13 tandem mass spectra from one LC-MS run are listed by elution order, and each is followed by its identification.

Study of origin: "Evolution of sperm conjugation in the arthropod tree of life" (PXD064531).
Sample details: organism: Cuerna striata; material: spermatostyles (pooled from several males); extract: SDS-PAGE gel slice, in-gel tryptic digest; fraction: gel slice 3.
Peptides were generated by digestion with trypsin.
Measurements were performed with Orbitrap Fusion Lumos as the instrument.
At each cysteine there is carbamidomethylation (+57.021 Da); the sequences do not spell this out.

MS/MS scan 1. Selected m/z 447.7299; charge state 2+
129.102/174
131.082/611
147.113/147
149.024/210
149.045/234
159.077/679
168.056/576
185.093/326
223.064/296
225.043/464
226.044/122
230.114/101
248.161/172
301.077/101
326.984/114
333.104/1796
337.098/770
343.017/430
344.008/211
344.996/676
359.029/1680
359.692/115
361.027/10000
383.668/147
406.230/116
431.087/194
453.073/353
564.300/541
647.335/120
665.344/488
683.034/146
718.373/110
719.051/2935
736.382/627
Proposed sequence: SAATGTSATK - 90%
From protein: Uncharacterized protein (g.13433, A0A1B6FN23) | Location: 160-169
Peak labels:
y1+: 147.113
y2+: 248.161
y4+: 406.230
y6+: 564.300
y7+: 665.344
y8+: 736.382
b2+: 159.077
b3+: 230.114
y1-H2O+: 129.102
y7-H2O+: 647.335
y8-H2O+: 718.373
y8-H2O++: 359.692
a2+: 131.082

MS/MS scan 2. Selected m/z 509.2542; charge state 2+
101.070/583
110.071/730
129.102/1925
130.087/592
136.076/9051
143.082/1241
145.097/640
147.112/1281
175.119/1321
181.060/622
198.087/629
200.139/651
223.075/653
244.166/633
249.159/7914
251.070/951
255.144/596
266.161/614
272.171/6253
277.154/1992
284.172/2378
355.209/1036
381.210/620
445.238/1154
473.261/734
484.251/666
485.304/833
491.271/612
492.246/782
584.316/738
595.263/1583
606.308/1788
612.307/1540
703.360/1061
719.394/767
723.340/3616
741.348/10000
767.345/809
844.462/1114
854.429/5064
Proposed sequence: YLEQEAHK - 99%
From protein: Meiosis-specific nuclear structural protein 1 (g.12364, A0A1B6FLJ1) | Location: 155-162
Peak labels:
y1+: 147.112
y2+: 284.172
y3+: 355.209
y4+: 484.251
y5+: 612.307
y6+: 741.348
y7+: 854.429
b2+: 277.154
y1-H2O+: 129.102
y1-NH3+: 130.087
y2-H2O+: 266.161
y6-H2O+: 723.340
a2+: 249.159
Q immonium: 101.070
H immonium: 110.071
Y immonium: 136.076

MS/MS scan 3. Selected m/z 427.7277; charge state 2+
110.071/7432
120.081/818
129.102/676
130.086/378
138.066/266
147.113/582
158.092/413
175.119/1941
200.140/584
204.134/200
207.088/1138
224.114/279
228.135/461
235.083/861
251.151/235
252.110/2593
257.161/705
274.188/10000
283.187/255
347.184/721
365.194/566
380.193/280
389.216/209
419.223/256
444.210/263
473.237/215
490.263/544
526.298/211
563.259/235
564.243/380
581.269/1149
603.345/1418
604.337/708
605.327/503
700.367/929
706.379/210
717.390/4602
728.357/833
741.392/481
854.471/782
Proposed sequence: HNITDVR - 99%
From protein: cAMP-dependent protein kinase type II regulatory subunit (g.43130, A0A1B6ENV6) | Location: 377-383
Peak labels:
y1+: 175.119
y2+: 274.188
y3+: 389.216
y4+: 490.263
y5+: 603.345
y6+: 717.390
b2+: 252.110
b3+: 365.194
b5+: 581.269
y1-NH3+: 158.092
y2-NH3+: 257.161
y4-NH3+: 473.237
y6-NH3+: 700.367
b2-NH3+: 235.083
b3-H2O+: 347.184
b5-H2O+: 563.259
b5-NH3+: 564.243
a2+: 224.114
internal NI-CO: 200.140
internal NI: 228.135
internal NITD: 444.210
H immonium: 110.071

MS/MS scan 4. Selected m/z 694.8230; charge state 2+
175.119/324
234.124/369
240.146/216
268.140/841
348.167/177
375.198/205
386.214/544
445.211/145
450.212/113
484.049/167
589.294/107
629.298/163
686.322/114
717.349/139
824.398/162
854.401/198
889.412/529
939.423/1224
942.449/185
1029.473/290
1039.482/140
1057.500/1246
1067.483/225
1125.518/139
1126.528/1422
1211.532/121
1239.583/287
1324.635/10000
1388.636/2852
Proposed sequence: [Gln->pyro-Glu]-QRPAPYGADQM[Oxidation]R - 90%
From protein: Uncharacterized protein (g.33526, A0A1B6EZ02) | Location: 56-67
Peak labels:
y1+: 175.119
y3+: 450.212
b2+: 268.140
b8+: 824.398
b9+: 939.423
b10+: 1067.483
y3-CH4SO+: 386.214
y6-CH4SO+: 629.298
y8-CH4SO+: 889.412
y10-CH4SO+: 1057.500
b3-NH3+: 348.167
a2+: 240.146
p+: 1388.636
Probable co-eluting peptide: NFPSSHQVDAER (2+, m/z 693.82): y3+ 375.198, y5+ 589.294, y6+ 717.349, y10+ 1125.518

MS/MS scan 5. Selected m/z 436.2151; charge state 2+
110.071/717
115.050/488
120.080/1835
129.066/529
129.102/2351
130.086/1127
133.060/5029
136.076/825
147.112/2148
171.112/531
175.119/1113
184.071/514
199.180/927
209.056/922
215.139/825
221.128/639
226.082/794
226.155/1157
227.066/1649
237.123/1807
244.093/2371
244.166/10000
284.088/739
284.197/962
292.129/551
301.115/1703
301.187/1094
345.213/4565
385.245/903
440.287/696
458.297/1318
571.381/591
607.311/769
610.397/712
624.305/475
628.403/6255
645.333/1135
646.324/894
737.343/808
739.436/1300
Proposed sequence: TYDTMIK - 85%
From protein: Aminopeptidase (g.39303, A0A1B6FHQ9) | Location: 810-816
Peak labels:
y1+: 147.112
y5+: 607.311
y1-H2O+: 129.102
y1-NH3+: 130.086
a2+: 237.123
Y immonium: 136.076
Probable co-eluting peptide: DQGLITPK (2+, m/z 436.25): b2+ 244.093, y2+ 244.166, b3+ 301.115, y3+ 345.213, y4+ 458.297, y5+ 571.381, y6+ 628.403

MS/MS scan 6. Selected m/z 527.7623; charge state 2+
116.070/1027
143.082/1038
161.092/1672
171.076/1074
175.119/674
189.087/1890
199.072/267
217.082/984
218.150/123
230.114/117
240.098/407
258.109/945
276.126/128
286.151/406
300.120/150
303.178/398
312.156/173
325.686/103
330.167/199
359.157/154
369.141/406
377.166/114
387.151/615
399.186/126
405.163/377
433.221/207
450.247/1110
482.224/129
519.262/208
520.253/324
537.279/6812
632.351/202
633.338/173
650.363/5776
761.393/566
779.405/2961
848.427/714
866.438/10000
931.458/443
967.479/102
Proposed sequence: STSEISFQR - 99%
From protein: Uncharacterized protein (g.33526, A0A1B6EZ02) | Location: 104-112
Peak labels:
y1+: 175.119
y2+: 303.178
y3+: 450.247
y4+: 537.279
y5+: 650.363
y5++: 325.686
y6+: 779.405
y7+: 866.438
y8+: 967.479
b2+: 189.087
b4+: 405.163
y2-NH3+: 286.151
y3-NH3+: 433.221
y4-NH3+: 520.253
y5-H2O+: 632.351
y5-NH3+: 633.338
y6-H2O+: 761.393
y7-H2O+: 848.427
b2-H2O+: 171.076
b3-H2O+: 258.109
b4-H2O+: 387.151
a2+: 161.092
a4+: 377.166
internal SE-H2O: 199.072
internal SE: 217.082
internal SEI-H2O: 312.156
internal SEI: 330.167

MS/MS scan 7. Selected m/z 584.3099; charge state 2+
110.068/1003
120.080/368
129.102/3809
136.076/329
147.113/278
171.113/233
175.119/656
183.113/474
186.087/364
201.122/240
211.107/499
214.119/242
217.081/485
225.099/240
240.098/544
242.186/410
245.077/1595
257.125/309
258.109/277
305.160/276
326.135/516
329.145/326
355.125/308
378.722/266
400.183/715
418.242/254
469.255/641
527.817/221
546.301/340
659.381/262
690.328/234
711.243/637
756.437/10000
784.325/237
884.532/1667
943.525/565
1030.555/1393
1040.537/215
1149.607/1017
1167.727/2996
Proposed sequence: HSAEELVNLR - 90%
From protein: Uncharacterized protein (g.18315, A0A1B6FX61) | Location: 62-71
Peak labels:
y1+: 175.119
y8+: 943.525
y9+: 1030.555
b2+: 225.099

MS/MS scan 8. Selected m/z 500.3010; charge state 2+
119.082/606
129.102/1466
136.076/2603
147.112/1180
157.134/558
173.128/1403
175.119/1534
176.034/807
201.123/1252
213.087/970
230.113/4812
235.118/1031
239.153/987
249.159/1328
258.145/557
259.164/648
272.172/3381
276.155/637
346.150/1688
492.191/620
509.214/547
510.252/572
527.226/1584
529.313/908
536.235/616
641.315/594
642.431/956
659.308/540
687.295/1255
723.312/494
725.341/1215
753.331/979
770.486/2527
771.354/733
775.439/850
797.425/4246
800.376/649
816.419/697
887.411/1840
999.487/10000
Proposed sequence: TQQLQLLR - 90%
Peak labels:
y1+: 175.119
y5+: 642.431
y6+: 770.486
b2+: 230.113
b2-NH3+: 213.087

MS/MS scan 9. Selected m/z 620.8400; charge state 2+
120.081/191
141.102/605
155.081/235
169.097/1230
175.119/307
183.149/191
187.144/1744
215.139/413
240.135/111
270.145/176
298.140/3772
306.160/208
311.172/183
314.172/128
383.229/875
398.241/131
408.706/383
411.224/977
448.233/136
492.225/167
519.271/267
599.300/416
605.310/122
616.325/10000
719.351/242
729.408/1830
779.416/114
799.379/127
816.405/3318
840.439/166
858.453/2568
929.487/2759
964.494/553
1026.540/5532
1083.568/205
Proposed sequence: TLPAEIPAAAMR - 99%
Peak labels:
y1+: 175.119
y2+: 306.160
y4+: 448.233
y5+: 519.271
y6+: 616.325
y7+: 729.408
y8+: 858.453
y9+: 929.487
y10+: 1026.540
b2+: 215.139
b4+: 383.229
y6-NH3+: 599.300
y8-H2O+: 840.439
a2+: 187.144
internal PA-CO: 141.102
internal PA: 169.097
internal PAA: 240.135
internal PAE: 298.140
internal PAAA: 311.172
internal AEI: 314.172
internal LPAE: 411.224
Probable co-eluting peptide: ASGPLPNLGEMR (2+, m/z 621.32): y4+ 492.225, y5+ 605.310, y6+ 719.351, y7+ 816.405, y10+ 1083.568

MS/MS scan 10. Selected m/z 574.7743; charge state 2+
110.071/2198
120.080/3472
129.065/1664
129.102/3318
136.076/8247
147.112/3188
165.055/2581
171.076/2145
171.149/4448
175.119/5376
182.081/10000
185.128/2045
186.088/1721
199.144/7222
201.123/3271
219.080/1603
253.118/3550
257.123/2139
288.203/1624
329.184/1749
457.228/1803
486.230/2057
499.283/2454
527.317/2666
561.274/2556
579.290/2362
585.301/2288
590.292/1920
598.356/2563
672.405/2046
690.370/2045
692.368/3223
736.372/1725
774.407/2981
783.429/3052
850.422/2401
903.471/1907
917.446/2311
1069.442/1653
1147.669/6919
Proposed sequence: DMQALAGWEK - 90%
From protein: Fatty acid synthase (g.38089, A0A1B6G8I5) | Location: 306-315
Peak labels:
y1+: 147.112
y5+: 590.292
y7+: 774.407
y1-H2O+: 129.102
a2+: 219.080

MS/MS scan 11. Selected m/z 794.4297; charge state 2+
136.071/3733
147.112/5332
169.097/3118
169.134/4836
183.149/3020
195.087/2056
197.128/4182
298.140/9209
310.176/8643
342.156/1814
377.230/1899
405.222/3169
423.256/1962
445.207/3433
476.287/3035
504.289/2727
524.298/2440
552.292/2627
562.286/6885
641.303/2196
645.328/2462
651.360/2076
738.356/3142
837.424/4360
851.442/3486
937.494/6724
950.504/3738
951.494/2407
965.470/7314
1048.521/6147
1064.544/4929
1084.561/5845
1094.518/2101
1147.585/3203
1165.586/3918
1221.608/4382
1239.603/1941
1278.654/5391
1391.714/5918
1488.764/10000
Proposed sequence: VPLGHFGEINTLYK - 99%
From protein: Amine oxidase domain-containing protein (g.27989, A0A1B6H337) | Location: 279-292
Peak labels:
y1+: 147.112
y2+: 310.176
y3+: 423.256
y4+: 524.298
y8+: 937.494
y9+: 1084.561
y10+: 1221.608
y11+: 1278.654
y12+: 1391.714
y13+: 1488.764
b2+: 197.128
b5+: 504.289
b6+: 651.360
b8+: 837.424
b9+: 950.504
b10+: 1064.544
b11+: 1165.586
b11-H2O+: 1147.585
a2+: 169.134
internal GH: 195.087
internal GHF: 342.156
internal PLGH: 405.222
internal PLGHF: 552.292

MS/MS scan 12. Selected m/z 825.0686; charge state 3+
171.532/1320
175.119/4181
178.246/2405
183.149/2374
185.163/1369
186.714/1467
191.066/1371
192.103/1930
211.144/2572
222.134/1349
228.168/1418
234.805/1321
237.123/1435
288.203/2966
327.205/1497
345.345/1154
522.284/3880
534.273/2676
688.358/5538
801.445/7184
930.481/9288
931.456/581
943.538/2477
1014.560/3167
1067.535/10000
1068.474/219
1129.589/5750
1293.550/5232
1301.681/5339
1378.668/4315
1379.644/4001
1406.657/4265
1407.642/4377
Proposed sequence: YTEDEEREQILHELAAEELR - 90%
From protein: Meiosis-specific nuclear structural protein 1 (g.12365, A0A1B6FJ99) | Location: 140-159
Peak labels:
y1+: 175.119
y2+: 288.203
y6+: 688.358
y7+: 801.445
y8+: 930.481
y9+: 1067.535
y9++: 534.273
b10+: 1293.550
b11+: 1406.657
a2+: 237.123

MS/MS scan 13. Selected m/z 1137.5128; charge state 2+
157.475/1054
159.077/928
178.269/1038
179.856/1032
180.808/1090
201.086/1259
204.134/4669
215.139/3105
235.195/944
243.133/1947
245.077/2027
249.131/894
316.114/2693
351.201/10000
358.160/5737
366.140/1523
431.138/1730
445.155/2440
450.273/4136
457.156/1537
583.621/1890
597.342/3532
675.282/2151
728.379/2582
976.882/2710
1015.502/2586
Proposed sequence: IEDAEDETNLEASEMFVFGK - 90%
Peak labels:
y2+: 204.134
y3+: 351.201
y4+: 450.273
y5+: 597.342
y6+: 728.379
b2+: 243.133
b3+: 358.160
a2+: 215.139
internal AS: 159.077
internal AE: 201.086
internal ED: 245.077
internal EDA: 316.114
internal DAED: 431.138
internal EDAE: 445.155